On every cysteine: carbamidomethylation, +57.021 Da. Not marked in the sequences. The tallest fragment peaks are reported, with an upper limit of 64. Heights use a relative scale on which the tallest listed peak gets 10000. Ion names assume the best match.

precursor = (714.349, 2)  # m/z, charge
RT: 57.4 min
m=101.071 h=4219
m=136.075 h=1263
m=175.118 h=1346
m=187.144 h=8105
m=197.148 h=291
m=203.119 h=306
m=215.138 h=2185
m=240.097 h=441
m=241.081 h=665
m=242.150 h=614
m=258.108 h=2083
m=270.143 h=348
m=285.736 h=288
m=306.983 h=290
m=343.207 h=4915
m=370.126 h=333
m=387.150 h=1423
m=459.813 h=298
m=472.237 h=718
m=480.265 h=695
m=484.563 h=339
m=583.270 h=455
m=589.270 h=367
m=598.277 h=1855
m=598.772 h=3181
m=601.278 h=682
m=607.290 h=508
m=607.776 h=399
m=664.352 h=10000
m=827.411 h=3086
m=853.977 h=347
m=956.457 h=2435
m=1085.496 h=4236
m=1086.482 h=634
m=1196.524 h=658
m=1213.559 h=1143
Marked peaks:
175.118	y1
343.207	y3
480.265	y4
664.352	y6
827.411	y7
956.457	y8
1213.559	y10
607.290	y10++
215.138	b2
472.237	b4
601.278	b5
1085.496	b9
1196.524	y10-NH3
598.277	y10-H2O++
598.772	y10-NH3++
583.270	b5-H2O
187.144	a2
240.097	internal QE-H2O
242.150	internal LQ
258.108	internal QE
387.150	internal QEE
101.071	imm. Q
136.075	imm. Y
Sequences that fit:
* TLQEEYPSHPAR [firm, 99%]
Modifications: none
Molecular formula: C62H94N18O21
Intensity explained: 92%
Backbone bonds with an ion: 7 of 11
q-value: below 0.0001
Source protein: HP domain-containing protein (TRIADDRAFT_54421, B3RRZ6)
Location: 632-643
Measured neutral mass: 1426.683 Da

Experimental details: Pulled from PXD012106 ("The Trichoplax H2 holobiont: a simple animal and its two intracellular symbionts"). The biological source of the sample is Trichoplax sp. H2. Sample conditions: material: whole animals. The proteins underwent trypsin digestion. Spectra from Q Exactive, fragmentation method HCD.